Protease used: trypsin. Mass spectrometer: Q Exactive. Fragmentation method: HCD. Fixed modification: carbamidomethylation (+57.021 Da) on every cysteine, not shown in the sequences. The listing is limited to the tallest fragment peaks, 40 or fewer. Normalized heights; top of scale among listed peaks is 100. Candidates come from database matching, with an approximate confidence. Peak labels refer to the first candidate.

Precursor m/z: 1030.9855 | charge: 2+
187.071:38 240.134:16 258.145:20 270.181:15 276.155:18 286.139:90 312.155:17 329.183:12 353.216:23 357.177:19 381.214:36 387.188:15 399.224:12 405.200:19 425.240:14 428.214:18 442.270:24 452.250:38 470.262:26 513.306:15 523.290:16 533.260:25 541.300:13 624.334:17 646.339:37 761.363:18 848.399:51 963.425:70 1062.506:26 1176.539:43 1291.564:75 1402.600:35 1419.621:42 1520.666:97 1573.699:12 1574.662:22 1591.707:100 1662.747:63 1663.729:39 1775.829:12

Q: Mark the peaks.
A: 276.155 = y2; 405.200 = y3; 533.260 = y4; 646.339 = y5; 761.363 = y6; 848.399 = y7; 963.425 = y8; 1176.539 = y10; 1291.564 = y11; 1419.621 = y12; 1520.666 = y13; 1591.707 = y14; 1662.747 = y15; 1775.829 = y16; 187.071 = b2; 286.139 = b3; 399.224 = b4; 470.262 = b5; 541.300 = b6; 387.188 = y3-H2O; 1402.600 = y12-NH3; 1573.699 = y14-H2O; 381.214 = b4-H2O; 452.250 = b5-H2O; 523.290 = b6-H2O; 624.334 = b7-H2O; 258.145 = a3; 513.306 = a6; 270.181 = internal GVL; 357.177 = internal DLQ

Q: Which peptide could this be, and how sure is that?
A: {"EGVLAATQDNVDSDLQEEK": 0.99}

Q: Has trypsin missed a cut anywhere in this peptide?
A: The peptide contains none.

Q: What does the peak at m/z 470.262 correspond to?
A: What appears at m/z 470.262 is b5, namely the first 5 residues (EGVLA), charge 1+.

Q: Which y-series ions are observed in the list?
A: y2, y3, y4, y5, y6, y7, y8, y10, y11, y12, y13, y14, y15 and y16.

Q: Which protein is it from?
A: Outer membrane protein c (oprC, O66812), residues 598 to 616.